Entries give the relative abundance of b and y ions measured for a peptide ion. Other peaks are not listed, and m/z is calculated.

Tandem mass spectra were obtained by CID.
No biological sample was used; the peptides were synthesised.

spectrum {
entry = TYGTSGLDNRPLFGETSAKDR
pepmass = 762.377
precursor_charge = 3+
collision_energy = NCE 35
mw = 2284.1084
| m/z | Relative | ion |
| ---: | ---: | ---: |
| 265.118 | 0.05 | b2 |
| 322.140 | 0.02 | b3 |
| 339.182 | 0.02 | y6++ |
| 423.187 | 0.03 | b4 |
| 432.215 | 0.02 | y8++ |
| 489.278 | 0.01 | y4 |
| 505.749 | 0.04 | y9++ |
| 562.291 | 0.01 | y10++ |
| 576.310 | 0.04 | y5 |
| 610.817 | 0.03 | y11++ |
| 638.320 | 0.02 | b12++ |
| 677.358 | 0.07 | y6 |
| 680.325 | 0.02 | b7 |
| 688.868 | 0.06 | y12++ |
| 711.854 | 0.03 | b13++ |
| 740.365 | 0.03 | b14++ |
| 745.889 | 0.27 | y13++ |
| 795.352 | 0.04 | b8 |
| 803.403 | 0.15 | y14++ |
| 804.886 | 0.05 | b15++ |
| 806.400 | 0.02 | y7 |
| 859.945 | 0.06 | y15++ |
| 863.422 | 0.05 | y8 |
| 888.455 | 0.26 | y16++ |
| 898.926 | 0.02 | b17++ |
| 931.971 | 0.32 | y17++ |
| 934.445 | 0.02 | b18++ |
| 982.495 | 0.16 | y18++ |
| 1011.006 | 1.00 | y19++ |
| 1056.006 | 0.09 | b20++ |
| 1065.496 | 0.02 | b10 |
| 1092.538 | 0.02 | y20++ |
}

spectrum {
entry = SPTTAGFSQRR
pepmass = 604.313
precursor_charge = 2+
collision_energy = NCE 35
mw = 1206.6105
| m/z | Relative | ion |
| ---: | ---: | ---: |
| 175.119 | 0.19 | y1 |
| 185.092 | 0.12 | b2 |
| 286.140 | 0.08 | b3 |
| 331.220 | 0.04 | y2 |
| 375.704 | 0.15 | y6++ |
| 387.187 | 0.12 | b4 |
| 411.222 | 0.23 | y7++ |
| 458.225 | 0.27 | b5 |
| 459.279 | 0.12 | y3 |
| 461.746 | 0.58 | y8++ |
| 512.270 | 0.77 | y9++ |
| 515.246 | 0.04 | b6 |
| 517.257 | 0.08 | b10++ |
| 546.311 | 0.15 | y4 |
| 560.797 | 0.58 | y10++ |
| 662.314 | 0.08 | b7 |
| 693.379 | 0.08 | y5 |
| 749.346 | 0.08 | b8 |
| 750.401 | 0.35 | y6 |
| 821.438 | 0.12 | y7 |
| 922.485 | 0.12 | y8 |
| 1023.533 | 0.08 | y9 |
| 1033.506 | 1.00 | b10 |
}

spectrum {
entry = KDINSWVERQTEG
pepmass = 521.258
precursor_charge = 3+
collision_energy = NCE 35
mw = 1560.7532
| m/z | Relative | ion |
| ---: | ---: | ---: |
| 205.082 | 0.05 | y2 |
| 306.130 | 0.03 | y3 |
| 360.170 | 0.03 | y6++ |
| 372.687 | 0.30 | b6++ |
| 409.704 | 0.06 | y7++ |
| 422.222 | 0.25 | b7++ |
| 434.188 | 0.05 | y4 |
| 486.743 | 0.12 | b8++ |
| 502.743 | 0.09 | y8++ |
| 558.288 | 0.05 | b5 |
| 564.793 | 0.12 | b9++ |
| 590.289 | 0.06 | y5 |
| 628.823 | 0.28 | b10++ |
| 679.347 | 0.75 | b11++ |
| 717.336 | 0.06 | y12++ |
| 719.332 | 0.23 | y6 |
| 744.367 | 1.00 | b6 |
| 818.400 | 0.11 | y7 |
| 843.436 | 0.05 | b7 |
}

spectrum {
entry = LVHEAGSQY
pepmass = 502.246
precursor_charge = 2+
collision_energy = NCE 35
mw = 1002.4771
| m/z | Relative | ion |
| ---: | ---: | ---: |
| 182.081 | 0.49 | y1 |
| 213.160 | 0.02 | b2 |
| 310.140 | 0.09 | y2 |
| 347.680 | 0.05 | b7++ |
| 350.219 | 0.09 | b3 |
| 397.172 | 0.04 | y3 |
| 411.709 | 0.73 | b8++ |
| 454.193 | 0.05 | y4 |
| 479.261 | 0.24 | b4 |
| 525.230 | 0.04 | y5 |
| 550.298 | 0.13 | b5 |
| 607.320 | 0.13 | b6 |
| 654.273 | 0.05 | y6 |
| 694.352 | 0.25 | b7 |
| 791.332 | 0.07 | y7 |
| 822.410 | 1.00 | b8 |
}

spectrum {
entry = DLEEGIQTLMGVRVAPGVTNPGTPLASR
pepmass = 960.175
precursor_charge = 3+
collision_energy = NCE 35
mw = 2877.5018
| m/z | Relative | ion |
| ---: | ---: | ---: |
| 358.161 | 0.01 | b3 |
| 399.727 | 0.02 | y8++ |
| 487.203 | 0.01 | b4 |
| 543.325 | 0.16 | y5 |
| 544.225 | 0.06 | b5 |
| 585.317 | 0.01 | y12++ |
| 633.844 | 0.84 | y13++ |
| 644.373 | 0.04 | y6 |
| 657.309 | 0.09 | b6 |
| 669.362 | 0.17 | y14++ |
| 701.394 | 0.06 | y7 |
| 718.896 | 0.03 | y15++ |
| 721.869 | 0.06 | b13++ |
| 771.403 | 0.10 | b14++ |
| 796.947 | 0.83 | y16++ |
| 798.447 | 1.00 | y8 |
| 806.922 | 0.37 | b15++ |
| 846.481 | 0.15 | y17++ |
| 855.448 | 0.03 | b16++ |
| 874.992 | 0.57 | y18++ |
| 883.959 | 0.09 | b17++ |
| 886.415 | 0.05 | b8 |
| 912.490 | 0.16 | y9 |
| 933.493 | 0.28 | b18++ |
| 940.512 | 0.35 | y19++ |
| 984.017 | 0.03 | b19++ |
| 997.054 | 0.16 | y20++ |
| 999.499 | 0.09 | b9 |
| 1013.537 | 0.26 | y10 |
| 1041.038 | 0.17 | b20++ |
| 1047.578 | 0.25 | y21++ |
| 1089.565 | 0.02 | b21++ |
| 1111.607 | 0.37 | y22++ |
| 1112.606 | 0.22 | y11 |
| 1118.076 | 0.03 | b22++ |
| 1130.540 | 0.14 | b10 |
| 1168.599 | 0.13 | b23++ |
| 1169.627 | 0.21 | y12 |
| 1187.561 | 0.06 | b11 |
| 1196.660 | 0.21 | y24++ |
| 1261.181 | 0.14 | y25++ |
| 1266.680 | 0.62 | y13 |
| 1273.668 | 0.02 | b25++ |
| 1286.630 | 0.23 | b12 |
| 1309.186 | 0.02 | b26++ |
| 1325.703 | 0.06 | y26++ |
| 1337.717 | 0.06 | y14 |
| 1352.702 | 0.02 | b27++ |
| 1436.786 | 0.02 | y15 |
| 1442.731 | 0.04 | b13 |
| 1541.799 | 0.08 | b14 |
| 1612.836 | 0.30 | b15 |
}

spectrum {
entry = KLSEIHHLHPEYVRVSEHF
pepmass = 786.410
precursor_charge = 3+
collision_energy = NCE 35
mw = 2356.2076
| m/z | Relative | ion |
| ---: | ---: | ---: |
| 242.186 | 0.01 | b2 |
| 303.145 | 0.06 | y2 |
| 423.235 | 0.03 | b7++ |
| 432.188 | 0.01 | y3 |
| 458.261 | 0.03 | b4 |
| 479.777 | 0.02 | b8++ |
| 519.220 | 0.04 | y4 |
| 548.307 | 0.40 | b9++ |
| 571.345 | 0.06 | b5 |
| 596.833 | 0.03 | b10++ |
| 618.288 | 0.04 | y5 |
| 631.812 | 0.77 | y10++ |
| 661.354 | 0.04 | b11++ |
| 700.341 | 0.37 | y11++ |
| 708.404 | 0.16 | b6 |
| 742.886 | 0.06 | b12++ |
| 756.883 | 0.15 | y12++ |
| 774.389 | 0.15 | y6 |
| 792.420 | 0.01 | b13++ |
| 825.413 | 0.33 | y13++ |
| 845.463 | 0.12 | b7 |
| 870.471 | 0.04 | b14++ |
| 873.458 | 0.04 | y7 |
| 893.942 | 0.53 | y14++ |
| 920.005 | 0.04 | b15++ |
| 950.484 | 0.28 | y15++ |
| 958.547 | 0.25 | b8 |
| 963.521 | 0.05 | b16++ |
| 1015.006 | 0.12 | y16++ |
| 1028.042 | 0.31 | b17++ |
| 1036.521 | 0.10 | y8 |
| 1058.522 | 1.00 | y17++ |
| 1095.606 | 0.31 | b9 |
| 1096.572 | 0.30 | b18++ |
| 1115.064 | 0.50 | y18++ |
| 1165.564 | 0.06 | y9 |
| 1262.616 | 0.62 | y10 |
| 1321.701 | 0.01 | b11 |
| 1399.675 | 0.08 | y11 |
| 1512.759 | 0.03 | y12 |
| 1649.818 | 0.01 | y13 |
}

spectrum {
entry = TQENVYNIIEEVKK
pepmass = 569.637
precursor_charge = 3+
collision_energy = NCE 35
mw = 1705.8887
| m/z | Relative | ion |
| ---: | ---: | ---: |
| 230.114 | 0.10 | b2 |
| 359.156 | 0.03 | b3 |
| 373.226 | 0.02 | y6++ |
| 374.276 | 0.01 | y3 |
| 429.768 | 0.01 | y7++ |
| 473.199 | 0.01 | b4 |
| 486.790 | 0.03 | y8++ |
| 503.319 | 0.02 | y4 |
| 617.856 | 0.05 | y10++ |
| 632.361 | 0.07 | y5 |
| 674.877 | 0.13 | y11++ |
| 739.398 | 1.00 | y12++ |
| 745.445 | 0.12 | y6 |
| 803.428 | 0.06 | y13++ |
| 849.374 | 0.03 | b7 |
| 858.529 | 0.02 | y7 |
| 962.458 | 0.02 | b8 |
| 972.572 | 0.02 | y8 |
| 1135.636 | 0.01 | y9 |
}

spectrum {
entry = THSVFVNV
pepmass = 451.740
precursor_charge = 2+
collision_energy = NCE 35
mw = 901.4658
| m/z | Relative | ion |
| ---: | ---: | ---: |
| 232.129 | 0.58 | y2 |
| 239.114 | 0.02 | b2 |
| 331.198 | 0.13 | y3 |
| 336.179 | 0.14 | b6++ |
| 393.201 | 0.72 | b7++ |
| 425.214 | 0.10 | b4 |
| 478.266 | 0.07 | y4 |
| 572.283 | 0.28 | b5 |
| 664.366 | 0.02 | y6 |
| 671.351 | 1.00 | b6 |
| 785.394 | 0.75 | b7 |
}